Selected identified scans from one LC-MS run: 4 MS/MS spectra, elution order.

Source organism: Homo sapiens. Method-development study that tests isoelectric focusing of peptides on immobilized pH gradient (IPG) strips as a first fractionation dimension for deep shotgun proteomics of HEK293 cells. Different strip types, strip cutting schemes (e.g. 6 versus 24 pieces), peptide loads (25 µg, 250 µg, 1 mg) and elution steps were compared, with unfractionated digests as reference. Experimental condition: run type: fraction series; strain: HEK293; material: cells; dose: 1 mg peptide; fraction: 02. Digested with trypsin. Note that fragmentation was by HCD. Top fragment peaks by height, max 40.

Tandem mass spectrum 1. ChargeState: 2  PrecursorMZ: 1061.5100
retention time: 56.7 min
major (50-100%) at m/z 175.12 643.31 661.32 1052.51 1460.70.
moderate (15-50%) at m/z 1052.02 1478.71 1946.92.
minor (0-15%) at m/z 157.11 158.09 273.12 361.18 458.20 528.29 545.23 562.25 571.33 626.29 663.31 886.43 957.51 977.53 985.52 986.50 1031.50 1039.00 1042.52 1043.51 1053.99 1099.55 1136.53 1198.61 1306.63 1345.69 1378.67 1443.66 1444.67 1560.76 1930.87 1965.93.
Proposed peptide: RGTGGVDTAAVGGVFDVSNADR as its M+1 isotope
Estimated confidence: 90%
Monoisotopic mass: 2120.0247 Da | Intensity explained: 86% | Bond coverage: 13 of 21 | From protein: Creatine kinase B-type (CKB, P12277)
What each peak is:
157.11: y1-H2O
158.09: y1-NH3
175.12: y1
273.12: y2-NH3
361.18: y3
458.20: y4-NH3
528.29: b6
545.23: y5-NH3
562.25: y5
626.29: b7-NH3
643.31: b7
661.32: y6
886.43: b10
1042.52: b12
1052.02: parent-H2O^2+
1052.51: parent-NH3^2+
1099.55: b13
1136.53: y11
1198.61: b14
1306.63: y13
1345.69: b15
1443.66: b16-NH3
1444.67: b16-NH3 M+1
1460.70: b16
1478.71: y15
1946.92: b21

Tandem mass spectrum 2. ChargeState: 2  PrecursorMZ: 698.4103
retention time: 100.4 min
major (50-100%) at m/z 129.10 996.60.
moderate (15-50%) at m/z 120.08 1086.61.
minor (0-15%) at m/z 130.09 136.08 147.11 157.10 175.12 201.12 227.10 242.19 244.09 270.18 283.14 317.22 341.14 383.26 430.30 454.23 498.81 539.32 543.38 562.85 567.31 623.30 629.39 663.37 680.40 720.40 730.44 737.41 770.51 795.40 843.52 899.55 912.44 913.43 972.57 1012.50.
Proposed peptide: (carb)-DIKPENLLLGLK
Estimated confidence: 99%
Monoisotopic mass: 1394.8133 Da | Intensity explained: 60% | Bond coverage: 8 of 11 | From protein: Aurora kinase B (AURKB, Q96GD4)
What each peak is:
129.10: y1-H2O
130.09: y1-NH3
147.11: y1
242.19: y2-H2O
317.22: y3
341.14: int. PEN
430.30: y4
454.23: int. PENL
498.81: y9^2+
543.38: y5
562.85: y10^2+
567.31: int. PENLL
770.51: y7
899.55: y8
996.60: y9

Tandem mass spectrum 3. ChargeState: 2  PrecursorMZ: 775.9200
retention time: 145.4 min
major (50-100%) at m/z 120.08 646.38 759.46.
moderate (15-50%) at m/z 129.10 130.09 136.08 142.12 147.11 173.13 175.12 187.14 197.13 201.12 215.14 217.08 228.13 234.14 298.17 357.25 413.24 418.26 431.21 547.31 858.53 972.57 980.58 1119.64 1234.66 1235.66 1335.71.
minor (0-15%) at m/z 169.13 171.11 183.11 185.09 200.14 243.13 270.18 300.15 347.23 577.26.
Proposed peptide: LTTDFNVIVEALSK as its M+1 isotope
Estimated confidence: 90%
Monoisotopic mass: 1548.8399 Da | Intensity explained: 81% | Bond coverage: 12 of 13 | From protein: Lupus La protein (SSB, P05455)
What each peak is:
120.08: imm F
129.10: y1-H2O
130.09: y1-NH3
147.11: y1
173.13: int. LS-CO
183.11: int. LS-H2O
187.14: a2
197.13: b2-H2O
201.12: int. LS
215.14: b2
217.08: int. TD
234.14: y2
298.17: b3-H2O
300.15: int. VEA
347.23: y3
413.24: int. IVEA
418.26: y4
431.21: b4
547.31: y5
646.38: y6
759.46: y7
858.53: y8
972.57: y9
1119.64: y10
1234.66: y11
1235.66: y11 M+1
1335.71: y12

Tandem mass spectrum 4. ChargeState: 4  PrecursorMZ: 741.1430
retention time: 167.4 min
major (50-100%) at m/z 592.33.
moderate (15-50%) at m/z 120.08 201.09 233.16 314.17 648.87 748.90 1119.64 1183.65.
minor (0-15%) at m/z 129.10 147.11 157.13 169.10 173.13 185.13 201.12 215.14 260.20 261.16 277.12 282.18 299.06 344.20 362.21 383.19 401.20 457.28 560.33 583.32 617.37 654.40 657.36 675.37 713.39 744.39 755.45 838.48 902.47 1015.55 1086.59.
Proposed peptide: LFTLAESLGGFESLAELPAIM(ox)THASVLK
Estimated confidence: 99%
Monoisotopic mass: 2960.5569 Da | Intensity explained: 95% | Bond coverage: 14 of 27 | From protein: Cystathionine gamma-lyase (CTH, P32929)
What each peak is:
120.08: imm F
129.10: y1-H2O
147.11: y1
157.13: int. LA-CO
169.10: int. PA
173.13: int. SL-CO
185.13: int. LA
201.09: int. AE
201.12: int. SL
215.14: y4-NH3^2+
233.16: a2
260.20: y2
261.16: b2
277.12: int. FE
282.18: int. LPA
314.17: int. LAE
344.20: b3-H2O
362.21: b3
401.20: int. LAES
457.28: b4-H2O
560.33: y11-CH4SO^2+
583.32: y11-H2O^2+
592.33: y11^2+
648.87: y12^2+
654.40: y6
657.36: b6-H2O
675.37: b6
713.39: y13^2+
744.39: b7-H2O
748.90: y14^2+
755.45: y7
902.47: y8
1015.55: y9
1086.59: y10
1119.64: y11-CH4SO
1183.65: y11